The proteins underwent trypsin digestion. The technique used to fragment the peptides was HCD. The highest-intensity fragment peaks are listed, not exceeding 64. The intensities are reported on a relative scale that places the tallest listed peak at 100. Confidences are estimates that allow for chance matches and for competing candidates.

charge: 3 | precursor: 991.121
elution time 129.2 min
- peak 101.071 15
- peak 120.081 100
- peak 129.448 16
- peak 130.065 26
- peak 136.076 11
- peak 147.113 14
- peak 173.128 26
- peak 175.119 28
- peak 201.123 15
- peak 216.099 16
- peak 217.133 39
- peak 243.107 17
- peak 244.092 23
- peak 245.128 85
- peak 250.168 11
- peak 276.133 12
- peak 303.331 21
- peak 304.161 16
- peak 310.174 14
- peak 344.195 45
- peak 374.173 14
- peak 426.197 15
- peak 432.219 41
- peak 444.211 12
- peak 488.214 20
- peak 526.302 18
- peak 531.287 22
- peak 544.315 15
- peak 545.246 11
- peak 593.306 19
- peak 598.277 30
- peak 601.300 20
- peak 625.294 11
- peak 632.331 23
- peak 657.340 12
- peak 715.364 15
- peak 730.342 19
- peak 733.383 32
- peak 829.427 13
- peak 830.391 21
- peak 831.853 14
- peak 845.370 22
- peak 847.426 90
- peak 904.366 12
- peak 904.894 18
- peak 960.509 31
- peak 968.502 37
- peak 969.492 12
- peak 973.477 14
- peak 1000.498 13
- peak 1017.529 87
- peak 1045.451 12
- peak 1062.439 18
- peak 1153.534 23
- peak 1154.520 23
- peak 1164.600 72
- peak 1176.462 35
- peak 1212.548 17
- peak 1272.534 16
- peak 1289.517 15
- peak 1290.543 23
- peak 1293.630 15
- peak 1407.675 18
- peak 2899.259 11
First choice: PFENLEDTDDLFQNEFGINTTVQER
ID confidence: very high, 99%
Elemental formula: C129H191N33O48
Theoretical neutral mass: 2970.3519 Da
Share of listed intensity explained: 64%
Measured neutral mass: 2970.341 Da
Termini: one end was not made by the enzyme
Identified fragments:
- peak 101.071 15 Q immonium
- peak 120.081 100 F immonium
- peak 129.448 16 ?
- peak 130.065 26 ?
- peak 136.076 11 ?
- peak 147.113 14 ?
- peak 173.128 26 internal TV-CO
- peak 175.119 28 y1
- peak 201.123 15 internal TV
- peak 216.099 16 internal NT
- peak 217.133 39 a2
- peak 243.107 17 internal QN
- peak 244.092 23 internal EN
- peak 245.128 85 b2
- peak 250.168 11 ?
- peak 276.133 12 internal FQ
- peak 303.331 21 ?
- peak 304.161 16 y2
- peak 310.174 14 ?
- peak 344.195 45 ?
- peak 374.173 14 b3
- peak 426.197 15 ?
- peak 432.219 41 y3
- peak 444.211 12 ?
- peak 488.214 20 b4
- peak 526.302 18 ?
- peak 531.287 22 y4
- peak 544.315 15 ?
- peak 545.246 11 ?
- peak 593.306 19 ?
- peak 598.277 30 ?
- peak 601.300 20 b5
- peak 625.294 11 ?
- peak 632.331 23 y5
- peak 657.340 12 ?
- peak 715.364 15 y6-H2O
- peak 730.342 19 b6
- peak 733.383 32 y6
- peak 829.427 13 ?
- peak 830.391 21 y7-NH3
- peak 831.853 14 ?
- peak 845.370 22 b7
- peak 847.426 90 y7
- peak 904.366 12 ?
- peak 904.894 18 ?
- peak 960.509 31 y8
- peak 968.502 37 ?
- peak 969.492 12 ?
- peak 973.477 14 ?
- peak 1000.498 13 y9-NH3
- peak 1017.529 87 y9
- peak 1045.451 12 ?
- peak 1062.439 18 ?
- peak 1153.534 23 ?
- peak 1154.520 23 ?
- peak 1164.600 72 y10
- peak 1176.462 35 b10
- peak 1212.548 17 ?
- peak 1272.534 16 b11-NH3
- peak 1289.517 15 ?
- peak 1290.543 23 ?
- peak 1293.630 15 y11
- peak 1407.675 18 y12
- peak 2899.259 11 ?